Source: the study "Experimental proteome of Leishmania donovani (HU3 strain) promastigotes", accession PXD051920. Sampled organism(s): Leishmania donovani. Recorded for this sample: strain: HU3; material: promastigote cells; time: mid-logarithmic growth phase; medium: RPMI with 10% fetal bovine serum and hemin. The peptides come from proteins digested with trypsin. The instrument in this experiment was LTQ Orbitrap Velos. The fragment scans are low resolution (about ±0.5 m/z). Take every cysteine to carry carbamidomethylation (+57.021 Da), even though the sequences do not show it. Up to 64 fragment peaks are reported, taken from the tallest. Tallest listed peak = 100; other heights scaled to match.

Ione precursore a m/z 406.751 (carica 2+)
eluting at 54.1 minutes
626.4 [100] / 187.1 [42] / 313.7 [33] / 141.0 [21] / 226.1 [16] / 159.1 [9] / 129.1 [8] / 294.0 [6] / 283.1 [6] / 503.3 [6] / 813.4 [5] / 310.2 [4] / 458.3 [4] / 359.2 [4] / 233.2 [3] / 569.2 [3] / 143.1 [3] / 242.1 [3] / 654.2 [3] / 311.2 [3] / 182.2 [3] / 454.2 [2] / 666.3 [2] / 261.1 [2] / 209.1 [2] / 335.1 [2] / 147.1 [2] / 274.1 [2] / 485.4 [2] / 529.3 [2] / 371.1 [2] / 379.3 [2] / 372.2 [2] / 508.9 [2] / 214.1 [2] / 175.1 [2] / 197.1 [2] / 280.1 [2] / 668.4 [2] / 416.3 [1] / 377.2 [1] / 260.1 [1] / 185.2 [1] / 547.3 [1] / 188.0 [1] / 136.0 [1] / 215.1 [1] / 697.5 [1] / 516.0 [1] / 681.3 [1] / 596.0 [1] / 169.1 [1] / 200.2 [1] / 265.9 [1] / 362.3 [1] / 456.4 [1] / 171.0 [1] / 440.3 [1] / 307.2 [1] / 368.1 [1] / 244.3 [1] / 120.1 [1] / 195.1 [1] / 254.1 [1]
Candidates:
  ADPAVVLK (99%)
Modified residues: none
Formula: C37H65N9O11
Explained intensity: 59%
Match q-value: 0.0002
Measured neutral mass: 811.487 Da
Fragment assignments: y(6) (626.4), b(2) (187.1), y(6)++ (313.7), a(2) (159.1), y(1)-H2O (129.1), y(4) (458.3), y(3) (359.2), y(2)-H2O (242.1), b(5) (454.2), b(7) (666.3)